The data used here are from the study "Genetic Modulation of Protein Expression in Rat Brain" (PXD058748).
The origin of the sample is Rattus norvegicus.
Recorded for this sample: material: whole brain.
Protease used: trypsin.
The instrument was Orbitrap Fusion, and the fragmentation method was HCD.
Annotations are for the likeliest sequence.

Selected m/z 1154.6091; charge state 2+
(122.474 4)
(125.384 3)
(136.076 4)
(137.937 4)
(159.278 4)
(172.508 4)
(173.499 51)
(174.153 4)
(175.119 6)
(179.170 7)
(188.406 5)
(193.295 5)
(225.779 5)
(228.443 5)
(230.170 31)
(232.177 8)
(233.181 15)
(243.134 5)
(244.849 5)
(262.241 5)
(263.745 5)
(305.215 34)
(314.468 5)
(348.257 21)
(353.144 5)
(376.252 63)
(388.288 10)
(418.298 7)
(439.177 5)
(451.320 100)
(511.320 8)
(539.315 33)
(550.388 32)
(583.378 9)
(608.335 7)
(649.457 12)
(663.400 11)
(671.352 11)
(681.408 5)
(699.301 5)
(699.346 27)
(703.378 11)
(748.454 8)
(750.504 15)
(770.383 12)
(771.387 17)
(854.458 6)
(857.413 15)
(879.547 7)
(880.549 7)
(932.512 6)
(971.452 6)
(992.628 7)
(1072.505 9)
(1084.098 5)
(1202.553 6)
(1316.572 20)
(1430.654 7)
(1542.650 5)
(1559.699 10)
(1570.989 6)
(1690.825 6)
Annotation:
ion	m/z
y1	451.320
y2	550.388
y3	649.457
y4	750.504
y5	879.547
y6	992.628
b1	376.252
b2	539.315
b3	699.346
b4	770.383
b5	857.413
b6	971.452
b7	1072.505
b9	1316.572
a1	348.257
a2	511.320
a3	671.352
internal-LE	243.134
imm Y	136.076
cleaved tag	305.215
y5+i	880.549
Best match: [+304.2071]-AYC[+57.0215]ASNTEDLETVVK[+304.2071]
Probability: 0.90
Mods: a TMTpro tag on the N-terminus, carbamidomethylation on C3 and a TMTpro tag on K15 | Theoretical neutral mass: 2307.1914 Da | Precursor mass error: +5.3 ppm | Cleavages seen: 13 of 14 | Protein: Protein ABHD1 (Abhd1, Q5RK23) | Protein's organism: Rattus norvegicus | Precursor neutral mass: 2307.204 Da | Residues the ladder does not order: E8-D9